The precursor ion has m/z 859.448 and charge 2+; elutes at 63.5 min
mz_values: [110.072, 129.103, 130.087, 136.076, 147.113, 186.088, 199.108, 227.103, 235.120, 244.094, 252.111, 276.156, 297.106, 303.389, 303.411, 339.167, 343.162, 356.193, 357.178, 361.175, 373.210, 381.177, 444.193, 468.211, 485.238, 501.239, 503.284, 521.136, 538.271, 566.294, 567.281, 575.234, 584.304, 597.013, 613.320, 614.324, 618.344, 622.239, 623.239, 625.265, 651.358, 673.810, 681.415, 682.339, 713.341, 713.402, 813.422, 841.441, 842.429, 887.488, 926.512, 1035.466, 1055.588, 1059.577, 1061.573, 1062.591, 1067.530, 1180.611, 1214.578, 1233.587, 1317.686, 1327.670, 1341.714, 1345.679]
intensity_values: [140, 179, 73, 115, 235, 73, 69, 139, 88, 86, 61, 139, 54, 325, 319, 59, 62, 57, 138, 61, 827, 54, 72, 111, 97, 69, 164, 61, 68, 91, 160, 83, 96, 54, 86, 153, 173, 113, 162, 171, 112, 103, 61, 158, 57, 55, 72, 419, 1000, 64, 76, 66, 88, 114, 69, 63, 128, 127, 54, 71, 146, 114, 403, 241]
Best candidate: KSNAHLTYSETLPEK - 90%
Calculated mass: 1716.8683 Da; Cleavages seen: 6 of 14; Taxon: Drosophila melanogaster; Observed mass: 1716.881 Da; Order taken from the database: K1-A4, T7-L12
Identified fragments: 147.113 is y1, 276.156 is y2, 373.210 is y3, 1067.530 is y9, 1180.611 is y10, 1317.686 is y11, 538.271 is b5, 651.358 is b6, 1345.679 is b12, 129.103 is y1-H2O, 130.087 is y1-NH3, 199.108 is b2-NH3, 1214.578 is b11-H2O, 1327.670 is b12-H2O, 110.072 is imm. H, 136.076 is imm. Y

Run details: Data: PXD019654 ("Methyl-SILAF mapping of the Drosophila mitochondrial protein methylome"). Sample organism: Drosophila melanogaster. Protease used: trypsin. Ions fragmented via HCD.